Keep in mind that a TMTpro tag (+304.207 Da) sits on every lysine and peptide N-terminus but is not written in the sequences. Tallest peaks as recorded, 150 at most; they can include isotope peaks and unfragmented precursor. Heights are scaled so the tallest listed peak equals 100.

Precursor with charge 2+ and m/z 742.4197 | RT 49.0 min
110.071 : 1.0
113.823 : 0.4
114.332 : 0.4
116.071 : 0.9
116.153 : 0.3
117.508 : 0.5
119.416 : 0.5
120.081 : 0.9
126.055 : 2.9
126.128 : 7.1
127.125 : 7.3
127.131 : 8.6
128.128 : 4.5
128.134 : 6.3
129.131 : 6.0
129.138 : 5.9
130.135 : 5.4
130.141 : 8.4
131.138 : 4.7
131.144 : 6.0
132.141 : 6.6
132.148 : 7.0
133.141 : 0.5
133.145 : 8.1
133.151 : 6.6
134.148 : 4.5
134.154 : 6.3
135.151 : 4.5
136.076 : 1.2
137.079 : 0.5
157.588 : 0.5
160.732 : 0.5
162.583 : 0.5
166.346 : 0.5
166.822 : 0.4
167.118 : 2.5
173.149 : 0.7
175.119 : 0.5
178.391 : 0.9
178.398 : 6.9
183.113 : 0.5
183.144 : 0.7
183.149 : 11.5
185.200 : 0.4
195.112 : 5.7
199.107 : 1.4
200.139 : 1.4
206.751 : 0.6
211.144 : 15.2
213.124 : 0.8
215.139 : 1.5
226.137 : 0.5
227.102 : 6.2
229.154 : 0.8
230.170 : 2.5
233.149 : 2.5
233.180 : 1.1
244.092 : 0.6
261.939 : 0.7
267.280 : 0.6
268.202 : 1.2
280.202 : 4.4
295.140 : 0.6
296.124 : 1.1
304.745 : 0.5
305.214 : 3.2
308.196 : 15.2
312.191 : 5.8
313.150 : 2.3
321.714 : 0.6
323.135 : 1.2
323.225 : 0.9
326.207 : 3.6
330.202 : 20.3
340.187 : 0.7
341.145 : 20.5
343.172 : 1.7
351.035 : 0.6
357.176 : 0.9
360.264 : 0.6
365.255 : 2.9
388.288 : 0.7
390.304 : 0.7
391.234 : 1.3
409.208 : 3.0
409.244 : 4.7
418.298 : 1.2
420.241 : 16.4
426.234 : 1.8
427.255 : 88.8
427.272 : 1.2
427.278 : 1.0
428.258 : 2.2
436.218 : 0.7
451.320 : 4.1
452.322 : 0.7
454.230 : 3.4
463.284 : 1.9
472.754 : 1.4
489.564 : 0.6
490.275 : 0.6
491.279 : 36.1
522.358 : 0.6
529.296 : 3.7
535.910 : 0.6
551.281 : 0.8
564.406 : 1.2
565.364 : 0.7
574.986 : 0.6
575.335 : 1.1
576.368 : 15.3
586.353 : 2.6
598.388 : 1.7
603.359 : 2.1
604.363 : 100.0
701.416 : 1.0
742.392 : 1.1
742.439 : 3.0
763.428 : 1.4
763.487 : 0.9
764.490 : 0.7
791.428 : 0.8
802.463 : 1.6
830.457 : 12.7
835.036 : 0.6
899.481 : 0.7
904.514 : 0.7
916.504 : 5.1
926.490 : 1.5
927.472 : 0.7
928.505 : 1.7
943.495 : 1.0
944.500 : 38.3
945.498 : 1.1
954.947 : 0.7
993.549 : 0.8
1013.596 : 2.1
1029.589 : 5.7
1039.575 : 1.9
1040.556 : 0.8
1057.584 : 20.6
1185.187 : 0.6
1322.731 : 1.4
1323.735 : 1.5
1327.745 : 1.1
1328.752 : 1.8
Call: DAIPENLPPLT - 0.99
Elemental formula: C61[13C]7H111N13[15N]2O21 | Monoisotopic mass: 1482.8254 Da | Mass error: -0.4 ppm | Explained intensity: 85% | Cleavages seen: 9 of 10 | Protein match: Albumin (ALB, P02769) | Protein positions: 319-329 | Protein's organism: Bos taurus | Measured neutral mass: 1482.825 Da | Termini: one end was not made by the enzyme | Residues whose order the peaks leave open: L10-T11
Fragment assignments: y2+ = 233.149, y3+ = 330.202, y4+ = 427.255, b1+ = 420.241, b2+ = 491.279, b3+ = 604.363, b4+ = 701.416, b5+ = 830.457, b6+ = 944.500, b7+ = 1057.584, y2-H2O+ = 215.139, y3-H2O+ = 312.191, y4-H2O+ = 409.244, b3-H2O+ = 586.353, b6-H2O+ = 926.490, b6-NH3+ = 927.472, b7-H2O+ = 1039.575, b7-NH3+ = 1040.556, a2+ = 463.284, a3+ = 576.368, a5+ = 802.463, a6+ = 916.504, a7+ = 1029.589, internal PP-CO = 167.118, internal IP-CO = 183.149, internal PP = 195.112, internal PE-CO = 199.107, internal IP = 211.144, internal PE = 227.102, internal EN = 244.092, internal LPP = 308.196, internal PEN-H2O = 323.135, internal IPE = 340.187, internal PEN = 341.145, internal ENL = 357.176, internal IPEN = 454.230, internal PENLP = 551.281, intact tag = 305.214, reporter = 126.128, reporter = 127.125, reporter = 127.131, reporter = 128.128, reporter = 128.134, reporter = 129.131, reporter = 129.138, reporter = 130.135, reporter = 130.141, reporter = 131.138, reporter = 131.144, reporter = 132.141, reporter = 132.148, reporter = 133.141, reporter = 133.145, reporter = 133.151, reporter = 134.148, reporter = 134.154, reporter = 135.151, y4+ isotope = 428.258, b6+ isotope = 945.498

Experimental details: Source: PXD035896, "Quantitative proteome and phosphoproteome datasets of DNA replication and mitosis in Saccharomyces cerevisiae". Origin (species): Saccharomyces cerevisiae. Sample conditions: strain: W303; material: cells; genotype: wild type; medium: YEPD (yeast extract, peptone, glucose); method: TMT isobaric labelling. The proteins underwent trypsin digestion. The data were collected using HCD fragmentation.